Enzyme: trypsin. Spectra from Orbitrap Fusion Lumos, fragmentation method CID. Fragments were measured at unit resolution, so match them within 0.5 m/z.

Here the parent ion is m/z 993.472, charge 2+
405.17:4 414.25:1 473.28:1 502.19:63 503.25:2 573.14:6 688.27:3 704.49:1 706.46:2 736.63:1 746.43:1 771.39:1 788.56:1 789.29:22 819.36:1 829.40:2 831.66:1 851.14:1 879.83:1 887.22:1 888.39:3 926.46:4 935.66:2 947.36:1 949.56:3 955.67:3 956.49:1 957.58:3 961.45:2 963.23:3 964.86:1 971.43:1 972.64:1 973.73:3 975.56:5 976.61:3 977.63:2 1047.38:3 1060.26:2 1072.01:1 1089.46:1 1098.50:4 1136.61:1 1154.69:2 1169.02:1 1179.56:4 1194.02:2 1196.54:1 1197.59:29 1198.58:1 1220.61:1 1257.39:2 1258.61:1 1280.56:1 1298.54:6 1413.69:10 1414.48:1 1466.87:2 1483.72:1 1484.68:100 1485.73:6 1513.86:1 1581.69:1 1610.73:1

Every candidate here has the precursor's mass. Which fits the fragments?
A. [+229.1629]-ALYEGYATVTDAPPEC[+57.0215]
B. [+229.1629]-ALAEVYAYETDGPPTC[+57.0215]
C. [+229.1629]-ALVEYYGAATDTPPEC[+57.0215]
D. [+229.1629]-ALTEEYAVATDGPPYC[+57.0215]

Pick A, [+229.1629]-ALYEGYATVTDAPPEC[+57.0215]. The matched b and y ions number 17 for A, 2 for B, 7 for C and 1 for D.

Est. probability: 99%
Peak labels: 1484.68 = b12 | 502.19 = y4 | 1197.59 = b9 | 789.29 = y7 | 1413.69 = b11 | 573.14 = y5 | 1485.73 = b12 M+1 | 1298.54 = b10 | 926.46 = b6 | 1098.50 = b8 | 405.17 = y3 | 1179.56 = b9-H2O | 688.27 = y6 | 888.39 = y8 | 503.25 = y4 M+1 | 1198.58 = b9 M+1